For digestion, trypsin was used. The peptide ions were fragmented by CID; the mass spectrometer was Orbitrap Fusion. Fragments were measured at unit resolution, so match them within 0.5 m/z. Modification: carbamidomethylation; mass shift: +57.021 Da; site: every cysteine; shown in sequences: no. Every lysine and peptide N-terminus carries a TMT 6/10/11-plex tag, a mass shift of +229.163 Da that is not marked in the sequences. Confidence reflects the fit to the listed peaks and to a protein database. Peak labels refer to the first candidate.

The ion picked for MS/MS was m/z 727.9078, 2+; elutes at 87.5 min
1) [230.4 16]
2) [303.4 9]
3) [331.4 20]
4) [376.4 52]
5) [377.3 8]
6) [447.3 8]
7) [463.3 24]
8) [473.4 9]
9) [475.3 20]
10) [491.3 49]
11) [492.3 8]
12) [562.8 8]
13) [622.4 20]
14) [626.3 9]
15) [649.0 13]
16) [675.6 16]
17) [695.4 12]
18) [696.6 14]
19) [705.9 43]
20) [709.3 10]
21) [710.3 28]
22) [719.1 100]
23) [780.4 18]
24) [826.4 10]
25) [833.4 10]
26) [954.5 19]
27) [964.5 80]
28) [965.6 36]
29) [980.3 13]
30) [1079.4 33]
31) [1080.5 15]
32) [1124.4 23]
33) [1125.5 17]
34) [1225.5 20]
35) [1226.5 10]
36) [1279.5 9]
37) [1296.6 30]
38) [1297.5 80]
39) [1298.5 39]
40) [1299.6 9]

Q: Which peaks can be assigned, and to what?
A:
719.1,precursor-H2O^2
964.5,y7
376.4,y1
491.3,b2
965.6,y7 iso1
1079.4,b8
463.3,a2
1124.4,y8
622.4,y3
331.4,b1
475.3,y2
780.4,y5
1125.5,y8 iso1
1080.5,b8 iso1
980.3,b7
833.4,b6
473.4,b2-H2O
377.3,y1 iso1
492.3,b2 iso1
562.8,y8^2

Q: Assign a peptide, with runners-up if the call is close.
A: TCPSGTFVK
Confidence in the match: confident, 99%
Other contenders: none found

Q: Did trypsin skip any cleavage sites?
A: No, none.

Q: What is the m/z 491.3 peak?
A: The ion at m/z 491.3 is b2, corresponding to the first 2 residues (TC), charge 1+.